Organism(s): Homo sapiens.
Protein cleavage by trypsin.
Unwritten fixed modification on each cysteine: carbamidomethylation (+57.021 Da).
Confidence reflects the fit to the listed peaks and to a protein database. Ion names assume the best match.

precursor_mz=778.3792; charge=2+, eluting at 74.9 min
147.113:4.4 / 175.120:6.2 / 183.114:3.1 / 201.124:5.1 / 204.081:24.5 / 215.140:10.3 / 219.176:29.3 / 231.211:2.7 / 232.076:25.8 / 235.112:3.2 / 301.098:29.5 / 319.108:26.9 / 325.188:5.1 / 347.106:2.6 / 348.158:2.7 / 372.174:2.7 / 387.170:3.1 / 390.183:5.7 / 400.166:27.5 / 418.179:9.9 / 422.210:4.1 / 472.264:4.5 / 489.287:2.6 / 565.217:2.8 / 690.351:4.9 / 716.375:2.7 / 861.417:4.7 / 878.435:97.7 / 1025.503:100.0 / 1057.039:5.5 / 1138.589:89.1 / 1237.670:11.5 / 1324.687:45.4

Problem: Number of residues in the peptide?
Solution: A total of 12 residues.

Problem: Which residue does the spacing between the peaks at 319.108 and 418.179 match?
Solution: For a gap of 99.071, the match is valine (V), with residue mass 99.068.

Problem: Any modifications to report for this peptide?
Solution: No.

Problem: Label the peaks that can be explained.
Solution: 175.12 [y1+], 204.08 [a2+], 232.08 [b2+], 301.10 [b3-H2O+], 319.11 [b3+], 390.18 [a4+], 400.17 [b4-H2O+], 418.18 [b4+], 861.42 [y6-NH3+], 878.44 [y6+], 1025.50 [y7+], 1138.59 [y8+], 1237.67 [y9+], 1324.69 [y10+]

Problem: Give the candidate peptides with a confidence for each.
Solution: CASVIFPAWYWR (firm, 99%)

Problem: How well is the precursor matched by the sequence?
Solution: theoretical_mz=778.3794; error=-0.2 ppm.